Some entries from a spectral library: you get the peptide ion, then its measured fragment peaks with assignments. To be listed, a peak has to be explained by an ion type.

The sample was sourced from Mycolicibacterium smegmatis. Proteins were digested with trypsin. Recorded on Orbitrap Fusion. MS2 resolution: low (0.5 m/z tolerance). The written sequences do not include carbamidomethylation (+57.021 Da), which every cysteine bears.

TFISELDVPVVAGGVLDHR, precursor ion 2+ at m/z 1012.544
productMz: 175.1; height: 10; assignment: y1
productMz: 221.1; height: 21; assignment: a2
productMz: 249.1; height: 33; assignment: b2
productMz: 312.2; height: 70; assignment: y2
productMz: 362.2; height: 11; assignment: b3
productMz: 427.2; height: 6; assignment: y3
productMz: 431.2; height: 8; assignment: b4-H2O
productMz: 449.2; height: 4; assignment: b4
productMz: 540.3; height: 5; assignment: y4
productMz: 560.3; height: 14; assignment: b5-H2O
productMz: 578.2; height: 5; assignment: b5
productMz: 673.3; height: 4; assignment: b6-H2O
productMz: 691.4; height: 4; assignment: b6
productMz: 753.4; height: 11; assignment: y7
productMz: 788.4; height: 5; assignment: b7-H2O
productMz: 824.4; height: 8; assignment: y8
productMz: 923.5; height: 11; assignment: y9
productMz: 1022.5; height: 5; assignment: y10
productMz: 1119.6; height: 100; assignment: y11
productMz: 1120.6; height: 26; assignment: y11 iso1
productMz: 1218.7; height: 12; assignment: y12
productMz: 1333.7; height: 13; assignment: y13
productMz: 1334.7; height: 7; assignment: y13 iso1
Probability correct: 99%

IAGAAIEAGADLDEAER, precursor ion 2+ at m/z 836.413
productMz: 157.1; height: 26; assignment: a2 or y1-H2O
productMz: 175.2; height: 43; assignment: y1
productMz: 185.2; height: 67; assignment: b2
productMz: 242.2; height: 48; assignment: b3
productMz: 285.3; height: 29; assignment: a4
productMz: 313.1; height: 20; assignment: b4
productMz: 356.3; height: 75; assignment: a5
productMz: 384.2; height: 42; assignment: b5
productMz: 504.3; height: 33; assignment: y4
productMz: 579.4; height: 20; assignment: y11-H2O^2
productMz: 732.3; height: 66; assignment: y6
productMz: 847.6; height: 30; assignment: y7
productMz: 975.6; height: 87; assignment: y9
productMz: 976.5; height: 32; assignment: y9 iso1
productMz: 1046.5; height: 100; assignment: y10
productMz: 1047.5; height: 30; assignment: y10 iso1
productMz: 1157.6; height: 21; assignment: y11-H2O
productMz: 1175.5; height: 84; assignment: y11
productMz: 1176.4; height: 22; assignment: y11 iso1
productMz: 1288.7; height: 31; assignment: y12
productMz: 1359.7; height: 31; assignment: y13
Probability correct: 99%